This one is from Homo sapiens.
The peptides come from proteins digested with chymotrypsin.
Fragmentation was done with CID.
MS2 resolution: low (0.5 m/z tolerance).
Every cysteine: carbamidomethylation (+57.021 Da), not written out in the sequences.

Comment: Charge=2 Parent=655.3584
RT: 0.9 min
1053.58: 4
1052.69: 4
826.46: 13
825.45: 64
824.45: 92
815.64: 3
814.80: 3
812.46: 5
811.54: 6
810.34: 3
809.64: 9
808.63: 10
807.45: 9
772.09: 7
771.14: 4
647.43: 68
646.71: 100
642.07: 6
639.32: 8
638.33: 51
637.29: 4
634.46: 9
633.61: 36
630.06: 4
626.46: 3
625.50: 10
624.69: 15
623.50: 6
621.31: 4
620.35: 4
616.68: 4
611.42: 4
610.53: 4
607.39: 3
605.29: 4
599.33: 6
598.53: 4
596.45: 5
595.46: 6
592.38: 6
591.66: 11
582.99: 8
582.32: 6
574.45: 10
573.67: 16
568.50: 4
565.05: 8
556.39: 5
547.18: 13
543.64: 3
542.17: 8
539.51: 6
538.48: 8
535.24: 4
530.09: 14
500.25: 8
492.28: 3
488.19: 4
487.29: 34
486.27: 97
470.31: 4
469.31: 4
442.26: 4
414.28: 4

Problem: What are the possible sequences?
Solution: TRLDHNRAKAQ (prob. 99%)

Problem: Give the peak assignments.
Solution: b4-17 = 469.31 | b4 = 486.27 | b4 M+1 = 487.29 | y5-17 = 556.39 | b5-18 = 605.29 | b5 = 623.50 | precursor-18^2 = 646.71 | y7-17 = 807.45 | y7 = 824.45 | y9 = 1052.69

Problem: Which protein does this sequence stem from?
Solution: Malate dehydrogenase, cytoplasmic (MDH1, P40925), residues 156 to 166.

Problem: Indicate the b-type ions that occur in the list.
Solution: b4 and b5.

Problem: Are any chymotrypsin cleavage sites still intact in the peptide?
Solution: After L3; 1 in total.

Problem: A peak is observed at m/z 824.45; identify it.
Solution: m/z 824.45 is assigned as y7, that is, the last 7 residues (HNRAKAQ), charge 1+.